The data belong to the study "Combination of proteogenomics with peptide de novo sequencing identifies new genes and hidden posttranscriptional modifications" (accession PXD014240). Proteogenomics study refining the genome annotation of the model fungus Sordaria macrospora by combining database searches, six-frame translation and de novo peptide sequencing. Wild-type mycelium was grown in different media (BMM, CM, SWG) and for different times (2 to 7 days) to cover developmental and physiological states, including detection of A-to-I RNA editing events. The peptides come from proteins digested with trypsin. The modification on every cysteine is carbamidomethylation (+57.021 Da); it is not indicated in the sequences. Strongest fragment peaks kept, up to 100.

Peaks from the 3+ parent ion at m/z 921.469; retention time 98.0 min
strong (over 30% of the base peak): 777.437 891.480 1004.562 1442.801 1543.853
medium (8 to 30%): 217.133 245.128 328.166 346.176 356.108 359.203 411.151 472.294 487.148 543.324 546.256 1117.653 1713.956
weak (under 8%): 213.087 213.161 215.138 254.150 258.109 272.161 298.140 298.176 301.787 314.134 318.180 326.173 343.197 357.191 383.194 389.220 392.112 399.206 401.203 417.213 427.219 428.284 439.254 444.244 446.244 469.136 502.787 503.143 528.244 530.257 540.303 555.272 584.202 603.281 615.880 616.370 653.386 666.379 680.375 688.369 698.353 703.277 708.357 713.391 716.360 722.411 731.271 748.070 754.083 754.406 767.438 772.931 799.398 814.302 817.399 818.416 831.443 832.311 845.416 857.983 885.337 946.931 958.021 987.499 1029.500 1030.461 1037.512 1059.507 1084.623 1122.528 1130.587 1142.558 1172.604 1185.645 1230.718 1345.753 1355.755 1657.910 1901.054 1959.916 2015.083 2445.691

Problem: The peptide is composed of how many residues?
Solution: The peptide has 25 residues.

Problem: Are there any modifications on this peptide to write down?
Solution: No, nothing to report.

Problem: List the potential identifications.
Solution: QEDMPFTAEGITPDIIINPHAIPSR [99%]

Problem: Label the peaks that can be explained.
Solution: 213.087 PD internal, 215.138 IT internal, 245.128 y2-NH3, 258.109 b2, 272.161 y5^2+, 298.176 IPS internal, 314.134 TPD internal, 326.173 PDI internal, 328.166 PFT-H2O internal, 346.176 PFT internal, 356.108 b3-NH3, 359.203 y3, 389.220 y7^2+, 401.203 EGIT internal, 417.213 PFTA internal, 427.219 ITPD internal, 439.254 PDII internal, 446.244 y8^2+, 472.294 y4, 487.148 b4-NH3, 502.787 y9^2+, 543.324 y5, 546.256 PFTAE internal, 584.202 b5-NH3, 615.880 y11^2+, 666.379 PDIIIN internal, 680.375 y6, 713.391 y13-NH3^2+, 731.271 b6-NH3, 777.437 y7, 832.311 b7-NH3, 891.480 y8, 1004.562 y9, 1117.653 y10, 1230.718 y11, 1345.753 y12, 1442.801 y13, 1543.853 y14, 1713.956 y16, 2015.083 y19

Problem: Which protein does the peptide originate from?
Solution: DNA-directed RNA polymerase subunit beta (SMACR_08679, A0A8S8ZMF5), residues 1044 to 1068 (other genes whose proteins hold it: 1).

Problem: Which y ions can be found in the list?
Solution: y3, y4, y5, y6, y7, y8, y9, y10, y11, y12, y13, y14, y16 and y19.

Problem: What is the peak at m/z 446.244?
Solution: m/z 446.244 is identified as y8^2+, representing the last 8 residues (NPHAIPSR), charge 2+.